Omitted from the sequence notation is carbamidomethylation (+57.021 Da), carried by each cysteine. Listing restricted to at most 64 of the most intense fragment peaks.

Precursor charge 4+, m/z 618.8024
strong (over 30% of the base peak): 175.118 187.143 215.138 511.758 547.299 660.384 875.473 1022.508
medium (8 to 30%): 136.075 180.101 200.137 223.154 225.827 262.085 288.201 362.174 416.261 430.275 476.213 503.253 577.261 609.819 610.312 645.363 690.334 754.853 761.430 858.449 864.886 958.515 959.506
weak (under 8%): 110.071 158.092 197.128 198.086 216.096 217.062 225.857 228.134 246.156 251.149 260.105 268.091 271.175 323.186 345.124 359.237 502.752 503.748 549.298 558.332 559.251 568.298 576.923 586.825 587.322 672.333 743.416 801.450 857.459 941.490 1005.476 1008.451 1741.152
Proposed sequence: HIIEN(deam)AKQDVDDEYGVSQALAR
Certainty: leaning, 75%
Other candidates: HIIENAKQ(deam)DVDDEYGVSQALAR (doubtful, 10%); something else (doubtful, 15%)
Too few site-determining ions to place the modification firmly.
From protein: SWI/SNF-related matrix-associated actin-dependent regulator of chromatin subfamily A member 4 (SMARCA4, P51532)
Species: Homo sapiens
Precursor neutral mass: 2471.180 Da
Assigned peaks (top candidate): y1 = 175.118 | y6 = 645.363 | immonium Y = 136.075 | b15²⁺ = 864.886 | b13²⁺ = 754.853 | y4 = 430.275 | a2 = 223.154 | y8 = 801.450 | immonium H = 110.071 | y5 = 558.332 | b2 = 251.149 | y3 = 359.237 | y1-NH3 = 158.092 | b15³⁺ = 576.923 | y6²⁺ = 323.186 | y2 = 246.156

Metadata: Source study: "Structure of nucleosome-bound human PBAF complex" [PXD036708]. This sample is of Homo sapiens origin. Sample conditions: strain: Expi293F; material: purified recombinant PBAF complex bound to acetylated nucleosome; treatment: DSS cross-linking with ADP-BeF3. The digesting enzyme was trypsin. The measurements used Q Exactive as the mass spectrometer and HCD for fragmentation.